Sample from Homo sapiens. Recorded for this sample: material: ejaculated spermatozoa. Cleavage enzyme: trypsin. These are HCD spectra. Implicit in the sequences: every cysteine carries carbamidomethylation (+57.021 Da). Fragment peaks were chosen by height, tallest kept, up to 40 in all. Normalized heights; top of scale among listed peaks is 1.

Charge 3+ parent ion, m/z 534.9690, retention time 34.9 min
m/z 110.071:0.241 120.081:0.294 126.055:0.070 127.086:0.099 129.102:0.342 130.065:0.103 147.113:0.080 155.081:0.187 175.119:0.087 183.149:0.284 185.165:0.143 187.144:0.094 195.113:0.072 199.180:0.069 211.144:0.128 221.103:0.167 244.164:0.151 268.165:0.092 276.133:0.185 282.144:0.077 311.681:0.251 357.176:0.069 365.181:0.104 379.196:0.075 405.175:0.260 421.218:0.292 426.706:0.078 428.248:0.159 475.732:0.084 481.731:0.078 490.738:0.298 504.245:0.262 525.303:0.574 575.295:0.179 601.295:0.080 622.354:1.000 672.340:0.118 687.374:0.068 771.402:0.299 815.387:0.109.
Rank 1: FQEVPLGPLPPPSPK, confident, 99%
Modified residues: none; Mass error: +2.1 ppm; Intensity explained: 68%; Bonds covered: 10 of 14; Organism: Homo sapiens; Residues the ladder does not order: F1-Q2, L6-G7, P8-L9, P12-S13
Identified fragments: 120.081: imm(F), 127.086: GP-CO internal, 129.102: y1-H2O, 147.113: y1, 155.081: GP internal, 183.149: PL-CO internal, 195.113: PP internal, 211.144: PL internal, 244.164: y2, 268.165: PLG internal, 276.133: b2, 282.144: PPS internal, 311.681: y6++, 357.176: QEV internal, 379.196: PPPS internal, 405.175: b3, 428.248: y4, 504.245: b4, 525.303: y5, 601.295: b5, 622.354: y6, 771.402: b7